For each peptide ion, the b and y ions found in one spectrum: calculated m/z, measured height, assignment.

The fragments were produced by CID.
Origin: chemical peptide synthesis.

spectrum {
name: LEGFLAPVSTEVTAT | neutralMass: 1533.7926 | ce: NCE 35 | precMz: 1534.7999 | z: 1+
447.2238  3 "b4+";
520.2613  2 "y5+";
560.3079  6 "b5+";
621.3090  5 "y6+";
631.3450  43 "b6+";
708.3410  16 "y7+";
728.3978  22 "b7+";
807.4094  5 "y8+";
827.4662  203 "b8+";
904.4622  657 "y9+";
914.4982  63 "b9+";
975.4993  197 "y10+";
1015.5459  74 "b10+";
1088.5834  47 "y11+";
1144.5885  205 "b11+";
1235.6519  16 "y12+";
1243.6569  572 "b12+";
1292.6732  117 "y13+";
1344.7046  383 "b13+";
1415.7417  999 "b14+";
1421.7158  4 "y14+"
}

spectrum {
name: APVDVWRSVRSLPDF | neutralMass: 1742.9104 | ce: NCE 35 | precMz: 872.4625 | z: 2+
268.1656  1 "b3+";
281.1132  1 "y2+";
378.1660  21 "y3+";
383.1925  6 "b4+";
456.2403  4 "b8++";
482.2609  9 "b5+";
491.2500  2 "y4+";
538.7960  3 "y9++";
578.2820  4 "y5+";
583.8251  26 "b10++";
627.3411  29 "b11++";
631.8356  10 "y10++";
668.3402  7 "b6+";
681.3699  235 "y11++";
683.8831  37 "b12++";
732.4095  22 "b13++";
734.3832  11 "y6+";
738.8834  38 "y12++";
788.4175  16 "y13++";
789.9230  999 "b14++";
824.4413  44 "b7+";
833.4516  16 "y7+";
836.9439  24 "y14++";
911.4734  4 "b8+";
920.4836  25 "y8+";
1010.5418  10 "b9+";
1166.6429  4 "b10+";
1253.6749  1 "b11+";
1361.7324  1 "y11+";
1366.7590  2 "b12+";
1476.7594  1 "y12+"
}

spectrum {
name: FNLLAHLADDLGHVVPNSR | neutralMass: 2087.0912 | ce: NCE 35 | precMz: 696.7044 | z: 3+
237.1270  24 "y4++";
262.1186  338 "b2+";
262.1510  338 "y2+";
286.6612  4 "y5++";
336.1954  7 "y6++";
375.2027  251 "b3+";
376.1939  55 "y3+";
404.7249  272 "y7++";
433.2356  100 "y8++";
473.2467  792 "y4+";
488.2867  49 "b4+";
489.7776  314 "y9++";
498.2691  10 "b9++";
547.2911  454 "y10++";
555.7825  31 "b10++";
559.3239  56 "b5+";
572.3151  976 "y5+";
604.8046  89 "y11++";
612.3246  19 "b11++";
640.3231  325 "y12++";
640.8353  325 "b12++";
671.3835  581 "y6+";
709.3647  323 "b13++";
758.8990  474 "b14++";
765.3946  870 "y14++";
800.9131  999 "y15++";
808.4332  404 "b15++";
808.4424  404 "y7+";
809.4669  241 "b7+";
857.4552  556 "y16++";
865.4639  109 "y8+";
880.5040  43 "b8+";
913.9810  354 "b17++";
913.9972  354 "y17++";
957.4971  11 "b18++";
971.0187  27 "y18++";
978.5479  66 "y9+";
995.5309  236 "b9+";
1093.5748  64 "y10+";
1110.5579  301 "b10+";
1208.6018  29 "y11+";
1223.6418  51 "b11+";
1279.6389  45 "y12+";
1280.6633  156 "b12+";
1392.7230  8 "y13+";
1417.7223  2 "b13+";
1615.8591  1 "b15+"
}

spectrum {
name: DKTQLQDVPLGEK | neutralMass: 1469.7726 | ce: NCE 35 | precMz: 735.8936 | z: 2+
244.1292  92 "b2+";
276.1554  19 "y2+";
333.1768  121 "y3+";
345.1768  51 "b3+";
379.2082  13 "y7++";
415.2061  34 "b7++";
443.2375  14 "y8++";
446.2609  30 "y4+";
473.2354  55 "b4+";
543.3137  999 "y5+";
586.3195  119 "b5+";
598.3195  8 "b11++";
614.3326  61 "y11++";
642.3821  642 "y6+";
662.8408  25 "b12++";
678.3801  432 "y12++";
714.3781  135 "b6+";
757.4091  264 "y7+";
829.4050  492 "b7+";
885.4677  445 "y8+";
928.4734  504 "b8+";
998.5517  435 "y9+";
1025.5262  14 "b9+";
1126.6102  213 "y10+";
1138.6102  113 "b10+";
1195.6317  38 "b11+";
1227.6580  447 "y11+";
1324.6743  89 "b12+"
}

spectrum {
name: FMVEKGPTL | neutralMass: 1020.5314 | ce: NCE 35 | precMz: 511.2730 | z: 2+
233.1496  10 "y2+";
258.1630  5 "y5++";
279.1162  380 "b2+";
318.1647  1 "b5++";
322.6843  1 "y6++";
330.2024  16 "y3+";
372.2185  23 "y7++";
378.1846  94 "b3+";
387.2238  45 "y4+";
395.2018  1 "b7++";
437.7388  24 "y8++";
445.7257  71 "b8++";
507.2272  1 "b4+";
515.3188  5 "y5+";
635.3221  38 "b5+";
644.3614  261 "y6+";
692.3436  19 "b6+";
743.4298  999 "y7+";
789.3964  8 "b7+";
874.4703  29 "y8+";
890.4440  52 "b8+"
}

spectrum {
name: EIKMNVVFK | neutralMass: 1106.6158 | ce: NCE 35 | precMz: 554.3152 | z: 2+
243.1339  36 "b2+";
294.1812  206 "y2+";
358.1940  4 "b6++";
369.2044  11 "y6++";
371.2289  22 "b3+";
393.2496  99 "y3+";
433.2519  520 "y7++";
481.2624  28 "b8++";
489.7939  999 "y8++";
492.3181  71 "y4+";
502.2694  79 "b4+";
606.3610  216 "y5+";
616.3123  38 "b5+";
715.3807  27 "b6+";
737.4014  460 "y6+";
814.4492  42 "b7+";
865.4964  226 "y7+";
961.5176  115 "b8+";
978.5805  71 "y8+"
}

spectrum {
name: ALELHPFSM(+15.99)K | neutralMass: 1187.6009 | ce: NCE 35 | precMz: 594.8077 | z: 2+
185.1284  102 "b2+";
294.1482  14 "y2+";
313.1544  7 "y5++";
314.1711  175 "b3+";
331.1870  4 "b6++";
381.1802  125 "y3+";
427.2551  76 "b4+";
438.2258  93 "y7++";
448.2372  8 "b8++";
502.7471  270 "y8++";
528.2487  80 "y4+";
559.2892  79 "y9++";
564.3140  704 "b5+";
625.3014  999 "y5+";
661.3668  17 "b6+";
762.3604  505 "y6+";
808.4352  94 "b7+";
875.4444  212 "y7+";
895.4672  26 "b8+";
1004.4870  168 "y8+";
1042.5027  73 "b9+";
1117.5710  1 "y9+"
}

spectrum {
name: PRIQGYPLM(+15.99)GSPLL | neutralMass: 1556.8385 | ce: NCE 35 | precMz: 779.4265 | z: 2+
245.1860  13 "y2+";
254.1611  24 "b2+";
342.2387  276 "y3+";
367.2452  21 "b3+";
406.7243  2 "b7++";
429.2708  27 "y4+";
463.2664  6 "b8++";
486.2922  27 "y5+";
495.3038  118 "b4+";
536.7841  24 "b9++";
552.3253  63 "b5+";
565.2948  17 "b10++";
608.8108  78 "b11++";
633.3276  56 "y6+";
657.3372  72 "b12++";
715.3886  999 "b6+";
730.9001  16 "y13++";
746.4117  16 "y7+";
812.4413  24 "b7+";
843.4645  522 "y8+";
925.5254  187 "b8+";
1006.5278  29 "y9+";
1063.5492  59 "y10+";
1072.5608  210 "b9+";
1129.5823  57 "b10+";
1191.6078  13 "y11+";
1216.6143  467 "b11+";
1304.6919  20 "y12+";
1313.6671  3 "b12+";
1426.7511  3 "b13+";
1460.7930  2 "y13+"
}